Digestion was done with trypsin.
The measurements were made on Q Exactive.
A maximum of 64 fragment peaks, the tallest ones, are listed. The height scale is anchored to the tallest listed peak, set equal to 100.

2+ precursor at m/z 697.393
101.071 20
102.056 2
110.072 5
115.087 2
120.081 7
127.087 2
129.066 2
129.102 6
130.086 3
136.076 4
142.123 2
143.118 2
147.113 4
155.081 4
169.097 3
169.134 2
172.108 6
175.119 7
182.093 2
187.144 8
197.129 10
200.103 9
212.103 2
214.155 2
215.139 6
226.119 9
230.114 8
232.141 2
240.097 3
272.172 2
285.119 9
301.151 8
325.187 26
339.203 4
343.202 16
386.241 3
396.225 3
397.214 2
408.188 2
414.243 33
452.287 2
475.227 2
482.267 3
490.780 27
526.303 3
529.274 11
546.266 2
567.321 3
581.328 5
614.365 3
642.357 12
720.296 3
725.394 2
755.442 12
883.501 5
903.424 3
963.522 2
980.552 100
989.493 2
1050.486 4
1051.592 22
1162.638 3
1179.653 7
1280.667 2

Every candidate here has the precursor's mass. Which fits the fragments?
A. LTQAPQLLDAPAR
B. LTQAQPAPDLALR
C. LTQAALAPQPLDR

A (LTQAPQLLDAPAR). b and y ions matched in the spectrum: 13 for A, 9 for B and 9 for C.

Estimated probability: 99%
Labelled peaks: 980.55 b9, 414.24 y4, 490.78 y9(2+), 325.19 b3-H2O, 1051.59 b10, 101.07 immonium Q, 343.20 b3, 755.44 y7, 642.36 y6, 529.27 y5, 197.13 b2-H2O, 226.12 internal PQ, 200.10 internal QA, 187.14 a2, 230.11 internal TQ, 301.15 internal TQA, 175.12 y1, 1179.65 y11, 215.14 b2, 172.11 internal QA-CO, 883.50 y8, 581.33 y11-H2O(2+), 339.20 internal PQL, 526.30 y10(2+), 482.27 y9-NH3(2+), 1162.64 y11-NH3, 396.23 b4-H2O, 169.10 internal AP, 212.10 internal TQ-H2O, 452.29 internal PQLL, 397.21 b4-NH3, 963.52 b9-NH3